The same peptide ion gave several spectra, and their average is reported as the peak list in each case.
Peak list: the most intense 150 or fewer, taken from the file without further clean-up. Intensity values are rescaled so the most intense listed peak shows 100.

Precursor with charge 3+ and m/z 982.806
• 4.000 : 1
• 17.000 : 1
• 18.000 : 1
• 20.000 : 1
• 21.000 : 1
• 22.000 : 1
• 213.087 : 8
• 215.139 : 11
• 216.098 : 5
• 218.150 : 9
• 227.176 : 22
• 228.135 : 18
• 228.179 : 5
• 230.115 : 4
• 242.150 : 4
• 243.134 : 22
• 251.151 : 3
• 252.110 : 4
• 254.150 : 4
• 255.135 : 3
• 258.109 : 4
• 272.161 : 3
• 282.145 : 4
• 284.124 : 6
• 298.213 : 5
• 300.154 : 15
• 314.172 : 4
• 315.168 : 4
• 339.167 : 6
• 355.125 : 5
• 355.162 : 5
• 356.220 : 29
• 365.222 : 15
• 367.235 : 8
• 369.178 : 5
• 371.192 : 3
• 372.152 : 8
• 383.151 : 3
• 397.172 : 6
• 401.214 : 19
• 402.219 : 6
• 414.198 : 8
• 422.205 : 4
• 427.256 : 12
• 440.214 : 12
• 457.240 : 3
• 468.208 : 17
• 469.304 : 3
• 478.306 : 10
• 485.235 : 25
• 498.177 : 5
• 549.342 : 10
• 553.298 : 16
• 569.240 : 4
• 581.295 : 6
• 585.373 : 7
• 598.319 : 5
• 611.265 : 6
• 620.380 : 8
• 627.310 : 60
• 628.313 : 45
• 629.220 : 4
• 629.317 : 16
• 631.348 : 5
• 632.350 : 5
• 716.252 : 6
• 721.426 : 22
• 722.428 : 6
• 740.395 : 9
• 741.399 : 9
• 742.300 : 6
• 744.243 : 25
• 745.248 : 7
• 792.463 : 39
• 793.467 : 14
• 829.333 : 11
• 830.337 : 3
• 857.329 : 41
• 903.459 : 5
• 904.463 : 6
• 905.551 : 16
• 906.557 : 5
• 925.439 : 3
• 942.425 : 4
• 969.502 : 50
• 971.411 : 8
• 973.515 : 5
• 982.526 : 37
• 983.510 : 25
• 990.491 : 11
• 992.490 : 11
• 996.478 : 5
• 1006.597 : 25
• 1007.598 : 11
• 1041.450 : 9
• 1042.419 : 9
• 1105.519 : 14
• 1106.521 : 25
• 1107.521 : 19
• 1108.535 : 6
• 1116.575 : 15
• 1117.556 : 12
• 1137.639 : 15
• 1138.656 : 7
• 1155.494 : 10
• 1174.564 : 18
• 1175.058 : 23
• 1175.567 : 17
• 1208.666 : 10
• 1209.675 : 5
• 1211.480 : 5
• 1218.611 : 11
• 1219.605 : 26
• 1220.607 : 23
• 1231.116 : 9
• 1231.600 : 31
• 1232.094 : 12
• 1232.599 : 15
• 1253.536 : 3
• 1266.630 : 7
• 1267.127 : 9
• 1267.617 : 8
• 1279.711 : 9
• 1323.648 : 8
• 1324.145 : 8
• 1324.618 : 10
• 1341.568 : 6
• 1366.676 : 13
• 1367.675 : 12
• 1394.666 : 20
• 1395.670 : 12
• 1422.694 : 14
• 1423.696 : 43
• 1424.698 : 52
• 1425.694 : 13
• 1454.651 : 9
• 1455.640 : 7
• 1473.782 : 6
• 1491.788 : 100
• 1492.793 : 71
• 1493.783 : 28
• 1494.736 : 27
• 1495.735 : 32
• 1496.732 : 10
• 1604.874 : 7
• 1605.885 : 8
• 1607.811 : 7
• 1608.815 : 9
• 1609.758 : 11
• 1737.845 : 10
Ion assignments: 218.150 = y2, 365.222 = y3, 478.306 = y4, 549.342 = y5, 620.380 = y6, 721.426 = y7, 792.463 = y8, 905.551 = y9, 1006.597 = y10, 1137.639 = y11, 1208.666 = y12, 1279.711 = y13, 1491.788 = y15, 1604.874 = y16, 1117.556 = y21 2+, 1231.600 = y23 2+, 300.154 = b3, 414.198 = b4, 485.235 = b5, 598.319 = b6, 631.348 = y13-H2O 2+, 1473.782 = y15-H2O, 282.145 = b3-H2O, 397.172 = b4-NH3, 468.208 = b5-NH3, 581.295 = b6-NH3, 1155.494 = b22-NH3 2+, 272.161 = a3, 457.240 = a5, 258.109 = int(DAA), 284.124 = int(PDA), 315.168 = int(ATAA), 355.162 = int(PDAA), 722.428 = y7 M+1, 793.467 = y8 M+1, 906.557 = y9 M+1, 1007.598 = y10 M+1, 1138.656 = y11 M+1, 1209.675 = y12 M+1, 1232.094 = y23 2+ M+1, 1232.599 = y23 2+ M+2, 1492.793 = y15 M+1, 1493.783 = y15 M+2, 1605.885 = y16 M+1
Best hit: GELNAIDMDMN(deam)HIPDAAMTIATAALFAK
Conf.: very strong
Other candidates: none
Mods: deamidation on N11; Elemental formula: C127H204N32O42S3; Matched intensity: 34%; Cleavages seen: 19 of 27; Protein: 3-phosphoshikimate 1-carboxyvinyltransferase (aroA, P0A6D3); Position in protein: 299-326; Order not shown by the fragments: G1-L3, M8-H12, P14-D15, A27-K28

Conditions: Organism of origin: Escherichia coli. Ion dissociation was performed by HCD.